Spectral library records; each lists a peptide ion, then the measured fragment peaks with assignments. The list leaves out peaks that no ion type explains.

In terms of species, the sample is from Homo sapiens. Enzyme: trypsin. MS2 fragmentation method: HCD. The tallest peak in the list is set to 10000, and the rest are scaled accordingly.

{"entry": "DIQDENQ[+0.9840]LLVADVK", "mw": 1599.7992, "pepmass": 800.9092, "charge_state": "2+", "x": [201.12, 432.24, 531.31, 1244.64, 246.18, 644.40, 757.48, 229.12, 677.85, 1000.57, 244.09, 361.21, 357.18, 1129.61, 147.11, 886.53, 1355.67, 472.20, 1372.70, 844.33, 601.25, 373.13, 129.10, 286.14, 488.16, 957.42, 130.09, 355.12, 399.22], "abundance": [10000, 6655, 4551, 4368, 4045, 3860, 2837, 2815, 2766, 2620, 2600, 2067, 1801, 1683, 1621, 1436, 1077, 1007, 999, 911, 891, 745, 698, 620, 589, 571, 532, 467, 439], "ann": ["a_2", "y_4", "y_5", "y_11", "y_2", "y_6", "y_7", "b_2", "y_12-H2O++", "y_9", "internal QD", "y_3", "b_3", "y_10", "y_1", "y_8", "y_12-NH3", "b_4", "y_12", "b_7", "b_5", "internal QDE", "y_1-H2O", "internal VAD", "internal DENQ[+0.9840]", "b_8", "y_1-NH3", "internal QDE-H2O", "internal LVAD"]}
Conf.: highly likely, 90%
Lower-ranked matches: DIQDEN[+0.9840]QLLVADVK	less likely, 5%